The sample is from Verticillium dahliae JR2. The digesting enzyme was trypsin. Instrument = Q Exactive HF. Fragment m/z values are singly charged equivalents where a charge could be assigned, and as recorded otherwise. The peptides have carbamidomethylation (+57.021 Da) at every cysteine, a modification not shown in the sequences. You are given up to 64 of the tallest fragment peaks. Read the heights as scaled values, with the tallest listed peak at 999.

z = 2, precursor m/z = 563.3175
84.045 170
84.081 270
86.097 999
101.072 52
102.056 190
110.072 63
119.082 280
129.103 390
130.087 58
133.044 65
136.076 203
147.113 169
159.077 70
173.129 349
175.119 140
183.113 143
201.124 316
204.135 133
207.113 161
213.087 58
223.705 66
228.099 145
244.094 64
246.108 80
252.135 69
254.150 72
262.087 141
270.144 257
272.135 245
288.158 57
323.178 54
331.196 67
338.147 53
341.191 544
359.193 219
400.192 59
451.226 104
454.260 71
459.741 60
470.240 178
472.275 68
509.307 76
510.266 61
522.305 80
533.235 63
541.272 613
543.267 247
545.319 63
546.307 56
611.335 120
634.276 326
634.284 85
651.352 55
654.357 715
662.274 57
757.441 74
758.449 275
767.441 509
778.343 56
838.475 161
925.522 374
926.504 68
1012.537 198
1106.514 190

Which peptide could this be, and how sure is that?
LSSALIAEHGK (0.99)

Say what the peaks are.
imm. E-H2O = 84.045, imm. K-NH3 = 84.081, imm. L/I = 86.097, imm. E = 102.056, imm. H = 110.072, y1-H2O = 129.103, y1-NH3 = 130.087, y1 = 147.113, internal SA = 159.077, a2 = 173.129, b2-H2O = 183.113, b2 = 201.124, y2 = 204.135, internal SSA-H2O = 228.099, internal SSA = 246.108, b3-H2O = 270.144, b3 = 288.158, a4 = 331.196, internal AEH = 338.147, y3 = 341.191, b4 = 359.193, b5-H2O = 454.260, y4 = 470.240, b5 = 472.275, y5 = 541.272, y6 = 654.357, y7 = 767.441, y8 = 838.475, y9 = 925.522, y10 = 1012.537

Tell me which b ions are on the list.
b2, b3, b4 and b5.

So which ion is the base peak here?
The ion at m/z 86.097 is imm. L/I, corresponding to the immonium ion of leucine or isoleucine.

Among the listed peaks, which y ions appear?
y1, y2, y3, y4, y5, y6, y7, y8, y9 and y10.

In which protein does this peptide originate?
Activator of Hsp90 ATPase AHSA1-like N-terminal domain-containing protein (BJF96_g2998, A0A2J8EUH5), residues 136 to 146.